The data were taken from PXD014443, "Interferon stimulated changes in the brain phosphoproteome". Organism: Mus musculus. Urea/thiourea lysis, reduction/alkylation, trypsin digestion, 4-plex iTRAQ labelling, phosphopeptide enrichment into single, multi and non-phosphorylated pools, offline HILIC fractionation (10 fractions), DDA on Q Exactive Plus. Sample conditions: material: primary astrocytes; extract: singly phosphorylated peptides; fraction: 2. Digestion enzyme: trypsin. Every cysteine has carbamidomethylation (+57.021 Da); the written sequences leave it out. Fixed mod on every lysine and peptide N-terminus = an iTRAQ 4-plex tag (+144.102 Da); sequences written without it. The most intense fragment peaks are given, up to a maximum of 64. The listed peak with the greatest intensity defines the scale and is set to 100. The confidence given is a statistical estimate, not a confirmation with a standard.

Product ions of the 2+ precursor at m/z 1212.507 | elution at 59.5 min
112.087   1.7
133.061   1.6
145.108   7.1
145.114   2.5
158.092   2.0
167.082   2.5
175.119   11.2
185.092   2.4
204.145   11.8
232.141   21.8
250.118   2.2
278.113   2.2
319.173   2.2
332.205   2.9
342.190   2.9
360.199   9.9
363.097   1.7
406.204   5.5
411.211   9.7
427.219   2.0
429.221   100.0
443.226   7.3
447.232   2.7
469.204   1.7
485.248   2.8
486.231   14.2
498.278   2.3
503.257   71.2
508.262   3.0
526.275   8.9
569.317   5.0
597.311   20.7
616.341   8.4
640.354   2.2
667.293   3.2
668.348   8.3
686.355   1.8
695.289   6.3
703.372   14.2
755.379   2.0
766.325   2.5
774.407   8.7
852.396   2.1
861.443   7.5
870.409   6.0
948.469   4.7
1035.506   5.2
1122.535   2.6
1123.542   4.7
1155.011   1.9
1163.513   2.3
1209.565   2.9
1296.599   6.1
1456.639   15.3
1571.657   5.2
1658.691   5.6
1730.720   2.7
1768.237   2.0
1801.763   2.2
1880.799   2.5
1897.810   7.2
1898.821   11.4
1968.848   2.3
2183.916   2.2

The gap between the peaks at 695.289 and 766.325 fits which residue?
A difference of 71.036 is observed; it matches alanine (A), residue mass 71.037.

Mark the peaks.
y1 +R = 175.119, y3 +SG = 319.173, y4 +S = 406.204, y5 +P = 503.257, y6 +L = 616.341, y7 +S = 703.372, y8 +A = 774.407, y9 +S = 861.443, y10 +S = 948.469, y11 +S = 1035.506, y12 +S = 1122.535, y13 +S = 1209.565, y14 +S = 1296.599, y15 +C = 1456.639, y16 +D = 1571.657, y17 +S = 1658.691, y20 +PAA = 1897.810, b1 +S = 232.141, b2 +Q = 360.199, b5 +S[+79.9663]PA = 695.289, b6 +A = 766.325, y1-NH3 = 158.092, y5-H2O = 485.248, y5-NH3 = 486.231, y20-NH3 = 1880.799, b2-H2O = 342.190, b3-H3PO4 = 429.221, b4-H3PO4 = 526.275, b5-H3PO4 = 597.311, b6-H3PO4 = 668.348, b7-H3PO4 = 755.379, b8-H3PO4 = 870.409, a1 = 204.145, a2 = 332.205, a5 = 667.293, parent-H3PO4++ = 1163.513, PS-H2O internal = 167.082, PS internal = 185.092, SDC internal = 363.097, Imm-R-NH3 = 112.087, tag ion = 145.108, y20 isotope = 1898.821

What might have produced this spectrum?
SQS[+79.9663]PAASDCSSSSSSASLPSSGR (confidence 0.99)

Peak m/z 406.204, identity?
At m/z 406.204: y4, corresponding to the last 4 residues (SSGR), charge 1+.

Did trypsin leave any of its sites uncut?
Zero.